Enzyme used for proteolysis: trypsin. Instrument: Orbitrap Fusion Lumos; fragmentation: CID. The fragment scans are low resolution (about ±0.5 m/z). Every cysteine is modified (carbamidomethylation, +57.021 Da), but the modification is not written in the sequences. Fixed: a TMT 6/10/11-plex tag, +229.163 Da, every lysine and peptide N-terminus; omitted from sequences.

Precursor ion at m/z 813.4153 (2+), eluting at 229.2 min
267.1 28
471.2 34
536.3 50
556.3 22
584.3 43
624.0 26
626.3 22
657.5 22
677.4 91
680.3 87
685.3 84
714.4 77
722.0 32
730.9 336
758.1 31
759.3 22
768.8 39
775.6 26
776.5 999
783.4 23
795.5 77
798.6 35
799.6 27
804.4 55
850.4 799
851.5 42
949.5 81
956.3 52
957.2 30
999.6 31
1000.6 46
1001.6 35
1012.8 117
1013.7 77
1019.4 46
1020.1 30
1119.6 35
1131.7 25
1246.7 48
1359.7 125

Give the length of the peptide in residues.
Its length is 12 residues.

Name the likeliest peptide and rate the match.
NYGLVPEEDITF (0.99)

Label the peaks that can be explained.
267.1: y2; 536.3: a3; 677.4: b4; 776.5: b5; 804.4: precursor-H2O++; 850.4: y7; 851.5: y7 13C; 949.5: y8; 1119.6: y10; 1131.7: b8; 1246.7: b9; 1359.7: b10